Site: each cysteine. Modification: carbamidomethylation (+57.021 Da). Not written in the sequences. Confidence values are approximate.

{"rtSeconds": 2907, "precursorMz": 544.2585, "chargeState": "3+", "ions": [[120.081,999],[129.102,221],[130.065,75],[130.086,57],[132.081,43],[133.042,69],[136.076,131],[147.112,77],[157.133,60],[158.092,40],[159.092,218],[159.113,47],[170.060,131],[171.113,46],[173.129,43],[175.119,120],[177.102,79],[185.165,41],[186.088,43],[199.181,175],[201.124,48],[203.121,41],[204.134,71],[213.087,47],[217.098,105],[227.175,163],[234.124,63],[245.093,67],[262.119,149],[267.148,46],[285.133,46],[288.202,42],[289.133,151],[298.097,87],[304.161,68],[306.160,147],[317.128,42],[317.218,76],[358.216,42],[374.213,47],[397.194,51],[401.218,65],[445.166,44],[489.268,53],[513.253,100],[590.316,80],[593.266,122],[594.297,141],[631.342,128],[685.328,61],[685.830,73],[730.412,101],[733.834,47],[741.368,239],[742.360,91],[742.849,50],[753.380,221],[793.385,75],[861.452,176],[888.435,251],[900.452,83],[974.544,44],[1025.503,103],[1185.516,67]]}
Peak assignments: 175.119 [y1+ +R]; 374.213 [y3+ +QA]; 594.297 [y5+ +GY]; 741.368 [y6+ +F]; 888.435 [y7+ +F]; 1025.503 [y8+ +H]; 513.253 [y8++]; 1185.516 [y9+ +C]; 593.266 [y9++]; 685.328 [y11++ +AI]; 742.360 [y12++ +N]; 262.119 [b2+ +FN]; 158.092 [y1-NH3+]; 733.834 [y12-NH3++]; 245.093 [b2-NH3+]; 234.124 [a2+]; 186.088 [internal-NA]; 285.133 [internal-HF]; 298.097 [internal-CH]; 445.166 [internal-CHF]; 120.081 [imm(F)]; 133.042 [imm(C(cam))]; 136.076 [imm(Y)]; 685.830 [y11++ M+1]
Plausible peptides:
* FNAICHFFGYQAR: confident, 99%
Formula: C76H103N21O18S
Precursor error: +1.6 ppm
Matched intensity: 48%
Cleavages seen: 9 of 12
Residues the ladder does not order: A3-I4, G9-Y10, Q11-A12

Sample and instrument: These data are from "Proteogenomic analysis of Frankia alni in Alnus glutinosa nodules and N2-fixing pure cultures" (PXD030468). The sample: organism: Frankia alni; strain: ACN14a. Digestion: trypsin. The experiment used Q Exactive HF as its mass spectrometer.